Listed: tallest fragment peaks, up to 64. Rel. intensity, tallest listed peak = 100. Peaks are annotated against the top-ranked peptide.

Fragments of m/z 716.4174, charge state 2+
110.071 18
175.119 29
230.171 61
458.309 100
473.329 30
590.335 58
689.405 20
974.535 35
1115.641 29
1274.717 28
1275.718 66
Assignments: 175.119 = y1 +R; 458.309 = y4 +ILG; 1115.641 = y11; 590.335 = b4; 689.405 = b5 +V; 974.535 = b8 +IGD; 230.171 = whole tag
Call: [TMT6plex]-SSVSVIGDILGR
Probability: 0.55
Next best: [TMT6plex]-SSVSVLGDILGR (0.35)
Precursor neutral mass: 1430.820 Da

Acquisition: The sample derives from Danio rerio. Sample conditions: material: testis; time: 21 days exposure. Enzyme used for proteolysis: trypsin. Run on Q Exactive.